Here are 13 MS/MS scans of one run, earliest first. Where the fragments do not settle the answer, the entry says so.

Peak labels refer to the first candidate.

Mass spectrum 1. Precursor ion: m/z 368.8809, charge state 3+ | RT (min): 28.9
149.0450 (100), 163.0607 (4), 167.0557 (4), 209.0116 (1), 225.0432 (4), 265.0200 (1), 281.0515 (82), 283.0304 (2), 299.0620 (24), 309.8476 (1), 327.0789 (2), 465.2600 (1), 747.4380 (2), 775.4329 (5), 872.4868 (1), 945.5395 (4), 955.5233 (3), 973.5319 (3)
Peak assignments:
747.4380 → a6
775.4329 → b6
872.4868 → b7
945.5395 → a8
955.5233 → b8-H2O
973.5319 → b8
Shortlist:
1) RPHRVEPTL 0.90
Mods: none
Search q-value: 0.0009
From protein: Little elongation complex subunit 1 (ICE1, Q9Y2F5)
Neutral mass: 1103.621 Da

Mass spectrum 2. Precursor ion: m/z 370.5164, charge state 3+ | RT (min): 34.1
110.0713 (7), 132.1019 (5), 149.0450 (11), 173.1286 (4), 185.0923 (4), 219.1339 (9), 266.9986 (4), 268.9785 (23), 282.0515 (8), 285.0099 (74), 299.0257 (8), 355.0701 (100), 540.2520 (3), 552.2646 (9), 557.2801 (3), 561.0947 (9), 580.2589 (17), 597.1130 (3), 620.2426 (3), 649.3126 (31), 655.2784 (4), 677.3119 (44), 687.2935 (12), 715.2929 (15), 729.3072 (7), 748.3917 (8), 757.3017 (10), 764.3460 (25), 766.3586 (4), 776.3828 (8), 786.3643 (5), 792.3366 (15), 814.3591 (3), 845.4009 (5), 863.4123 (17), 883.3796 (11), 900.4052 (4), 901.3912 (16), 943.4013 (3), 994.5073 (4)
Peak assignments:
110.0713 → imm(H)
132.1019 → y1
185.0923 → a2
219.1339 → y2
655.2784 → b6
764.3460 → a7
792.3366 → b7
994.5073 → y9
Shortlist:
1) DPNRDGHVSL 0.90
Mods: none
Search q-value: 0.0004
From protein: Spectrin alpha chain, non-erythrocytic 1 (SPTAN1, Q13813)
Neutral mass: 1108.527 Da

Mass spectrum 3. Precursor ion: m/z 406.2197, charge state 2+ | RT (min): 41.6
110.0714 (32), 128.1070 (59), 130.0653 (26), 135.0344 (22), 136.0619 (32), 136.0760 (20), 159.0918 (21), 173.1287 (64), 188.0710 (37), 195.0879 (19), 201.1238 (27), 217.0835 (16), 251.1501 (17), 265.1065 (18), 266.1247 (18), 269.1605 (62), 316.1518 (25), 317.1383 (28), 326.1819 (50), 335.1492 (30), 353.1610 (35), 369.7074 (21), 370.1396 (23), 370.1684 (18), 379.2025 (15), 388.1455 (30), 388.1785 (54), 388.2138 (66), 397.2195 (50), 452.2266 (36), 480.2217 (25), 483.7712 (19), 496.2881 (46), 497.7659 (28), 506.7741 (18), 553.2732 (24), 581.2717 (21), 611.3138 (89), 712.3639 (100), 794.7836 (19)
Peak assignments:
110.0714 → imm(H)
173.1287 → a2
195.0879 → internal-GH
201.1238 → b2
217.0835 → internal-TD
251.1501 → y2-H2O
266.1247 → internal-AGH
269.1605 → y2
316.1518 → b3
326.1819 → y3
397.2195 → y4
496.2881 → y5
611.3138 → y6
712.3639 → y7
Shortlist:
1) VTDVAGHL 0.99
Mods: none
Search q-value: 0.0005
From protein: Volume-regulated anion channel subunit LRRC8E (LRRC8E, Q6NSJ5)
Neutral mass: 810.425 Da

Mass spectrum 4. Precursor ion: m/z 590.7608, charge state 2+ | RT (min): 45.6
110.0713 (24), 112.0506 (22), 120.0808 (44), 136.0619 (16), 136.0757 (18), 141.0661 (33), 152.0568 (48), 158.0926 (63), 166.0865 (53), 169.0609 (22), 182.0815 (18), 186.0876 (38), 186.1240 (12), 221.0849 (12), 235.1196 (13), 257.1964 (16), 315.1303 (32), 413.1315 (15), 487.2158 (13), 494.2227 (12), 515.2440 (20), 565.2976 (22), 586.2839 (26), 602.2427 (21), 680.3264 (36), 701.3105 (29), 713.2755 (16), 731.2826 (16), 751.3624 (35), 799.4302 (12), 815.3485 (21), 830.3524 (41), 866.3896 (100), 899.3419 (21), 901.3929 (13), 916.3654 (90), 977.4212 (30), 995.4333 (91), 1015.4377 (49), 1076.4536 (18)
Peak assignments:
120.0808 → imm(F)
158.0926 → a2
166.0865 → y1
169.0609 → b2-NH3
186.0876 → b2
186.1240 → internal-GK
315.1303 → b3
413.1315 → b4-NH3
565.2976 → y5
680.3264 → y6
751.3624 → y7
866.3896 → y8
899.3419 → b9-NH3
916.3654 → b9
977.4212 → y9-H2O
995.4333 → y9
1015.4377 → b10
Shortlist:
1) NAEDADGKDVF 0.99
Mods: none
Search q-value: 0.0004
From protein: C1GALT1-specific chaperone 1 (C1GALT1C1, Q96EU7)
Neutral mass: 1179.507 Da

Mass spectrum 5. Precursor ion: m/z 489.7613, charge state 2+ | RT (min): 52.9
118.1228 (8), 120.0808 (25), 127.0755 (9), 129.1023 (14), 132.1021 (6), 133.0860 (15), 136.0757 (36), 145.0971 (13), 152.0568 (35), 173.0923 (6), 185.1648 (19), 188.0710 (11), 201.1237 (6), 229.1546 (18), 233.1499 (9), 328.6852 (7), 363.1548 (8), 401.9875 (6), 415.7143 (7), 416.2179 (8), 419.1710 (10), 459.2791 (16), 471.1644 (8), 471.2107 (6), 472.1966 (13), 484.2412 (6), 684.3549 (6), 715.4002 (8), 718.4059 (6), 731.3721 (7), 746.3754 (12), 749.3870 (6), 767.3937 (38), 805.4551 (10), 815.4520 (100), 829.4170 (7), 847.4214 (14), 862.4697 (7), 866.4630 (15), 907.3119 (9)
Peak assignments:
132.1021 → y1
136.0757 → imm(Y)
233.1499 → y2
484.2412 → internal-PEKE
684.3549 → internal-PEKEVT
718.4059 → y6
746.3754 → b6
815.4520 → y7
829.4170 → b7-H2O
847.4214 → b7
Shortlist:
1) YPEKEVTL 0.98
Mods: none
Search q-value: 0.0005
From protein: Ferroptosis suppressor protein 1 (AIFM2, Q9BRQ8)
Neutral mass: 977.508 Da

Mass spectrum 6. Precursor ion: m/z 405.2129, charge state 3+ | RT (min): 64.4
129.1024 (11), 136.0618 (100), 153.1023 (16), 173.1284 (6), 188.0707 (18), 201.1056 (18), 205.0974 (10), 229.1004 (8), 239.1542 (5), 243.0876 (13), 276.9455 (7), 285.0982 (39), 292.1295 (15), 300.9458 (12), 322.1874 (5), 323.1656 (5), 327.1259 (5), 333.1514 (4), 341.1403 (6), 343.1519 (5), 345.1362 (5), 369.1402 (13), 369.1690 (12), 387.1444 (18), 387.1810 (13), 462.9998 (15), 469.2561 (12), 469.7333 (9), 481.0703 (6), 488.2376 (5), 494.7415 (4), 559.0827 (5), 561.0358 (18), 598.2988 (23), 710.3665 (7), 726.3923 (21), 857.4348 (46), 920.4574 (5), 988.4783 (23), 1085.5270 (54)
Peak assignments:
322.1874 → y2
469.2561 → y3
488.2376 → b4
494.7415 → y7^2+
598.2988 → y4
726.3923 → y5
857.4348 → y6
988.4783 → y7
1085.5270 → y8
Shortlist:
1) KPMMKEFRF 0.99
Mods: none
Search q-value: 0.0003
Neutral mass: 1212.617 Da

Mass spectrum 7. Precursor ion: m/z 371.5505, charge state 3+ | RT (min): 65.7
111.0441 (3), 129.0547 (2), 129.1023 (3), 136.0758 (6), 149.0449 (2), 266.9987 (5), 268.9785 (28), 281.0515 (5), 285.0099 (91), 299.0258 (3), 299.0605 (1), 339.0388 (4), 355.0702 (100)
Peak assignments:
136.0758 → imm(Y)
Shortlist:
1) YLDKGILKY 0.60
Neutral mass: 1111.630 Da

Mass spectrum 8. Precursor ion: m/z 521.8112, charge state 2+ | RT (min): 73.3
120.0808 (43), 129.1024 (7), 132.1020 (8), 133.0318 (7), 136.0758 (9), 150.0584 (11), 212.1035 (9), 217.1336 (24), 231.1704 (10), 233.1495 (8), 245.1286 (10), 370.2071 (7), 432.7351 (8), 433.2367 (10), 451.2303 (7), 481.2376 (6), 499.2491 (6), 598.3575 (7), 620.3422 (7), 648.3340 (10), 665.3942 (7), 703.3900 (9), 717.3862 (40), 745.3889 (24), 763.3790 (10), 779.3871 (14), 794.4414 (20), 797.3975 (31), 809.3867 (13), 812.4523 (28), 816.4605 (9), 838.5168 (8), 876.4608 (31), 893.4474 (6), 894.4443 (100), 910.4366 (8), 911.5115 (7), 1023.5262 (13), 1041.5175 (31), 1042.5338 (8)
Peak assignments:
132.1020 → y1
231.1704 → y2
665.3942 → b6-H2O
794.4414 → b7-H2O
812.4523 → b7
911.5115 → b8
Shortlist:
1) EAIKQIEVL 0.90
Mods: none
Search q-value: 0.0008
From protein: Pleckstrin homology domain-containing family M member 2 (PLEKHM2, Q8IWE5)
Neutral mass: 1041.608 Da

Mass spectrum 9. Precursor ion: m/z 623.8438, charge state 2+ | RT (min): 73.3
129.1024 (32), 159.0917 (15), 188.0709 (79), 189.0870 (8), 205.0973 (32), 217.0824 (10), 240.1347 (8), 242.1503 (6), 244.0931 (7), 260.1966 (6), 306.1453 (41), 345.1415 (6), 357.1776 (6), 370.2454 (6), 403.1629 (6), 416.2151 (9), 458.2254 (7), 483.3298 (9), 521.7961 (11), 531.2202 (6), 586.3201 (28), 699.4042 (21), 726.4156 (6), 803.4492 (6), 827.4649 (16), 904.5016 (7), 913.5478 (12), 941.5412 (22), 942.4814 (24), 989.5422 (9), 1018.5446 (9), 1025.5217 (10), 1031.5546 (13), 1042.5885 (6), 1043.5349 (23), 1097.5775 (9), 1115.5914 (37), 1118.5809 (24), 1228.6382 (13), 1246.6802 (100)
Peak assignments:
159.0917 → imm(W)
205.0973 → y1
240.1347 → b2-H2O
306.1453 → y2
521.7961 → b9^2+
913.5478 → a8
941.5412 → b8
989.5422 → y8
1042.5885 → b9
1118.5809 → y9
1246.6802 → prec
Shortlist:
1) KEEVRSLVTW 0.90
Mods: none
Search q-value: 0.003
From protein: Interferon-induced protein with tetratricopeptide repeats 5 (IFIT5, Q13325)
Neutral mass: 1245.673 Da
Further peaks fit a co-eluting peptide: SEKAGIIQDTW [z=2] - b2 217.0824, b4 416.2151, b6 586.3201, b7 699.4042, b8 827.4649, y9 1031.5546, b10 1043.5349

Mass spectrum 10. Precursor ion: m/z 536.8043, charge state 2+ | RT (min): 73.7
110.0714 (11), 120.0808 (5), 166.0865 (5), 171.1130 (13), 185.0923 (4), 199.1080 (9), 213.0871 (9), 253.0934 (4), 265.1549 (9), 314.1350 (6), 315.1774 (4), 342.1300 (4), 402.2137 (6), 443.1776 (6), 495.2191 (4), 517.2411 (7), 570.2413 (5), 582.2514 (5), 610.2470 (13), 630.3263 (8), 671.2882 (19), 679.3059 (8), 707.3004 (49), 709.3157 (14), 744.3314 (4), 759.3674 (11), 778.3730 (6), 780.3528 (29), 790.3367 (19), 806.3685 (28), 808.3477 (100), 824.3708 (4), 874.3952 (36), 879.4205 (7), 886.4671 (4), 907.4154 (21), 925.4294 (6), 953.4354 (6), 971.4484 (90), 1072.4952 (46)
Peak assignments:
185.0923 → a2
213.0871 → b2
314.1350 → b3
Shortlist:
1) [Gln->pyro-Glu]-QTTLERKTL 0.40
2) ETKRRHVF 0.20
The fragments do not clearly separate these candidates.
Neutral mass: 1071.594 Da
Further peaks fit a co-eluting peptide: TPDEIDHVF [z=2] - y1 166.0865, b2 199.1080, y2 265.1549, y3 402.2137, b4 443.1776, y4 517.2411, y5 630.3263, b6 671.2882, y6 759.3674, b7 808.3477, y7 874.3952, b8 907.4154, y8 971.4484

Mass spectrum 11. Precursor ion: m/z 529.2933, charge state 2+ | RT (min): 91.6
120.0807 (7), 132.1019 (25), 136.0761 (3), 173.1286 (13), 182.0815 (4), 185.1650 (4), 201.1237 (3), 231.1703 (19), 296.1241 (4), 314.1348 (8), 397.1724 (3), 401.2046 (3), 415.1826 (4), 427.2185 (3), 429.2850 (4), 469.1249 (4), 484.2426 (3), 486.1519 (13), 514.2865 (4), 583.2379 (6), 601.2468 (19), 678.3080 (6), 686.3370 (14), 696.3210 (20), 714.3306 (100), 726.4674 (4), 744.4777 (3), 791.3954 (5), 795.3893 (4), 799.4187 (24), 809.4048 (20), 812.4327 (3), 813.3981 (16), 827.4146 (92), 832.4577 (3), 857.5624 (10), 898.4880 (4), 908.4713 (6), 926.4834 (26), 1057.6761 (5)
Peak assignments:
132.1019 → y1
231.1703 → y2
296.1241 → internal-PDT-H2O
314.1348 → internal-PDT
401.2046 → internal-TGEI
415.1826 → internal-PDTT
427.2185 → b4
601.2468 → internal-PDTTGE
686.3370 → a7
696.3210 → b7-H2O
714.3306 → b7
799.4187 → a8
809.4048 → b8-H2O
827.4146 → b8
898.4880 → a9
908.4713 → b9-H2O
926.4834 → b9
Shortlist:
1) LPDTTGEIVL 0.80
2) EVNELELVI 0.10
3) QLDEDLLVL 0.05
The fragments do not clearly separate these candidates.
Neutral mass: 1056.572 Da

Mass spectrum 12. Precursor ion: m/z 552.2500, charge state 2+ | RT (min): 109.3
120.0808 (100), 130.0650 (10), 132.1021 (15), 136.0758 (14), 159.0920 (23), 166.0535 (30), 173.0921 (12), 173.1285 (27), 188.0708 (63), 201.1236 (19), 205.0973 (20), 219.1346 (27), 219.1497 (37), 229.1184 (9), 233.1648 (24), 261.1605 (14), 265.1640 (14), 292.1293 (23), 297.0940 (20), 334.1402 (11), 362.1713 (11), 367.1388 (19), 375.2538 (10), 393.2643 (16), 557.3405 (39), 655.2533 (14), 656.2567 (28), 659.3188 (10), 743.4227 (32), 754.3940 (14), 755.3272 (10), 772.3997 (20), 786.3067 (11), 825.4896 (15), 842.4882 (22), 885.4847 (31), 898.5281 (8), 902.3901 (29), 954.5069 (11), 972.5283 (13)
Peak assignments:
120.0808 → imm(F)
166.0535 → y1
219.1497 → a2
297.0940 → y2
334.1402 → internal-FDA
362.1713 → b3
Shortlist:
1) VFDAFLNMM[Oxidation] 0.85
Mods: oxidation on M9
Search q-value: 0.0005
From protein: Phosphatidylinositol 4-kinase alpha (PI4KA, P42356)
Neutral mass: 1102.485 Da

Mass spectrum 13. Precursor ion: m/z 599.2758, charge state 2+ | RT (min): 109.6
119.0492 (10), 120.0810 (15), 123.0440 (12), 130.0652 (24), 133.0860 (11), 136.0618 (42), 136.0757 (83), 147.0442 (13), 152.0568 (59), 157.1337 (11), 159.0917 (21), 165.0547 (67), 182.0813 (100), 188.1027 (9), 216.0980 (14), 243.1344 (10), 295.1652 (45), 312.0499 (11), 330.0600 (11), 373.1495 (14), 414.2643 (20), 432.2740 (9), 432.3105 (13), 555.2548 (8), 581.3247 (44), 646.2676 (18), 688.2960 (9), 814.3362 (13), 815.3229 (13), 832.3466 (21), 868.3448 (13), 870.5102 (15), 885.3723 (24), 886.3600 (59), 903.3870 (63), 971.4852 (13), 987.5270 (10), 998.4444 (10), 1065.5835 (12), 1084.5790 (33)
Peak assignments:
136.0757 → imm(Y)
159.0917 → imm(W)
182.0813 → y1
188.1027 → a2
216.0980 → b2
295.1652 → y2
373.1495 → internal-DWA
646.2676 → b6
814.3362 → b7-H2O
815.3229 → b7-NH3
832.3466 → b7
885.3723 → b8-H2O
886.3600 → b8-NH3
903.3870 → b8
Shortlist:
1) NTDSLDWALY 0.99
Mods: none
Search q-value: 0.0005
From protein: Complement component 1 Q subcomponent-binding protein, mitochondrial (C1QBP, Q07021)
Neutral mass: 1196.537 Da

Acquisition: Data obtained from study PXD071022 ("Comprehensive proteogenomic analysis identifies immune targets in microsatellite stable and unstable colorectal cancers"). The sample under study is from Homo sapiens. Experimental condition: material: primary tumor tissue (rectum); clinical group: rectum adenocarcinoma; extract: HLA class I peptides (W6/32 immunoprecipitation). Data were acquired on peptides that had not been treated with a protease. Analysis was carried out on Orbitrap Ascend.